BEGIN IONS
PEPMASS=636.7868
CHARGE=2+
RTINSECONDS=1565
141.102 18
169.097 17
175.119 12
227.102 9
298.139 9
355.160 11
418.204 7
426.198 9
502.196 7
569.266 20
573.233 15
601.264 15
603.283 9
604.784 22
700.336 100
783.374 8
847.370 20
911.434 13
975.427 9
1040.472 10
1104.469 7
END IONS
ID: APEQM[Oxidation]PGQQDR
Chance of being right: 99%
Molecular formula: C50H81N17O20S; Mass error: +2.0 ppm; Bonds covered: 8 of 10; From protein: Protein-methionine-sulfoxide reductase catalytic subunit MsrP (msrP, Q8XB74); Organism: Escherichia coli; Observed mass: 1271.559 Da
Labelled peaks:
- 141.10: a2
- 169.10: b2
- 175.12: y1
- 227.10: int. PE
- 298.14: b3
- 355.16: int. PEQ
- 418.20: y3
- 426.20: b4
- 502.20: int. PEQM[Oxidation]
- 569.27: y10-CH4SO++
- 573.23: b5
- 601.26: y10++
- 603.28: y5
- 604.78: prec-CH4SO++
- 700.34: y6
- 783.37: y7-CH4SO
- 847.37: y7
- 911.43: y8-CH4SO
- 975.43: y8
- 1040.47: y9-CH4SO
- 1104.47: y9

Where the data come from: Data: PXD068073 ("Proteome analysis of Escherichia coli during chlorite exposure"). Biological source: Escherichia coli. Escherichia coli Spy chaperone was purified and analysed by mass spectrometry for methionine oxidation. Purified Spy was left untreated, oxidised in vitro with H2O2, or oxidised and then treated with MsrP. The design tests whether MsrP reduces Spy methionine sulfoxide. For digestion, trypsin was used. Instrument: Orbitrap Astral.